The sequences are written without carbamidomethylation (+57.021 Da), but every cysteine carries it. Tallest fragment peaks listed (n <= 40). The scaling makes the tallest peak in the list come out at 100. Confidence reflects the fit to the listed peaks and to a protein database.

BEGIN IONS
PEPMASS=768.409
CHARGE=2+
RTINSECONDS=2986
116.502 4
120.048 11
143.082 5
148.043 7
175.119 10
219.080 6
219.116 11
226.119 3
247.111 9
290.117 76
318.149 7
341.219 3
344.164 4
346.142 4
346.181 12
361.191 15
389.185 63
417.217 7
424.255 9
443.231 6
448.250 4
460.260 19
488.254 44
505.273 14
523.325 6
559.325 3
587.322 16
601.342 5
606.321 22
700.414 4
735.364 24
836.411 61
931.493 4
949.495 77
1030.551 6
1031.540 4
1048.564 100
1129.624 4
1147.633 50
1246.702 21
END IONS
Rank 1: AAM[Oxidation]VVVLTETGTTAR [high, 99%]
Molecular formula: C64H114N18O23S; Intensity explained: 94%; Cleavages seen: 11 of 14; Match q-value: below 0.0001; Species: Ectocarpus siliculosus
Peaks accounted for:
143.082 → b2
175.119 → y1
219.080 → AM[Oxidation] internal
219.116 → M[Oxidation]V-CO internal
226.119 → b3-CH4SO
247.111 → M[Oxidation]V internal
290.117 → b3
318.149 → AM[Oxidation]V internal
346.181 → M[Oxidation]VV internal
361.191 → a4
389.185 → b4
417.217 → AM[Oxidation]VV internal
424.255 → b5-CH4SO
448.250 → y4
460.260 → a5
488.254 → b5
505.273 → y5
523.325 → b6-CH4SO
559.325 → a6
587.322 → b6
606.321 → y6
735.364 → y7
836.411 → y8
931.493 → y9-H2O
949.495 → y9
1030.551 → y10-H2O
1031.540 → b10
1048.564 → y10
1129.624 → y11-H2O
1147.633 → y11
1246.702 → y12

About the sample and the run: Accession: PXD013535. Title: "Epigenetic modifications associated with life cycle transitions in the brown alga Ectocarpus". Organism of origin: Ectocarpus siliculosus. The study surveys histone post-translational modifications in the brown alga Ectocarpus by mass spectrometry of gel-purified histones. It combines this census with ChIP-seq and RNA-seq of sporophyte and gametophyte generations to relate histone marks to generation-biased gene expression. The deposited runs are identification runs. The sample: strain: Ec32; material: histones from isolated nuclei; extract: acid-extracted histones, SDS-PAGE gel band, protease digest. Peptides were generated by digestion with trypsin. Instrument: Q Exactive HF-X, HCD.